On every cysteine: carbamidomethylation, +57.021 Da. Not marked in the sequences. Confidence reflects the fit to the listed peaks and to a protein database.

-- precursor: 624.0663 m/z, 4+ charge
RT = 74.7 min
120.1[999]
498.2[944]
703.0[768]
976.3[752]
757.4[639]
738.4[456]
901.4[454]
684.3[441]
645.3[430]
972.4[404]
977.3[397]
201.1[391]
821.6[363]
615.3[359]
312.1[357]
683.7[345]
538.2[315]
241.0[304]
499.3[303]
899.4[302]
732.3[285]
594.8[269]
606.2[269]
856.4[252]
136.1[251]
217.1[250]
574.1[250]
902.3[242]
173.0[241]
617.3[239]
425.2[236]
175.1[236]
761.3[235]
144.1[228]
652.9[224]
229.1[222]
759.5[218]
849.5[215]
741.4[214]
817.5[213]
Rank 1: RINNFSEDITDSEAYSILLHR (confident)
Mods: none
Molecular formula: C108H169N31O37
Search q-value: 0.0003
Source protein: Calponin-homology (CH) domain-containing protein (A0A913YPS9)
Protein's organism: Exaiptasia diaphana
Measured neutral mass: 2492.236 Da
Stretches of unproven order: R1-N4, E7-D8, T10-D11, S12-E13, S16-I17
Ions assigned: 120.1 imm(F) | 136.1 imm(Y) | 175.1 y1 | 312.1 y2 | 425.2 y3 | 498.2 b4 | 499.3 b4 isotope | 538.2 y4 | 594.8 y10++ | 617.3 a5 or y16+++ | 645.3 b5 | 703.0 y12++ | 732.3 b6 | 738.4 y6 | 759.5 y13++ | 761.3 b13++ | 901.4 y7 | 902.3 y7 isotope | 972.4 y8 | 976.3 b8 | 977.3 b8 isotope

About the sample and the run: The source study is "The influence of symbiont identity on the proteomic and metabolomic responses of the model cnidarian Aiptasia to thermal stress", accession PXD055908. Origin (species): Exaiptasia diaphana. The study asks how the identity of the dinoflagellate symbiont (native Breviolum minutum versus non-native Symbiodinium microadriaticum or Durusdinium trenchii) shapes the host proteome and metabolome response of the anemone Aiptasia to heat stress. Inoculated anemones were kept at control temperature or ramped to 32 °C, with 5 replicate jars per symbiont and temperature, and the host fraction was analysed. Experimental condition: material: host tissue fraction (symbionts removed). Digestion: trypsin. For these measurements the instrument was Orbitrap Fusion Lumos and fragmentation was done by HCD. The fragment scans are low resolution (about ±0.5 m/z).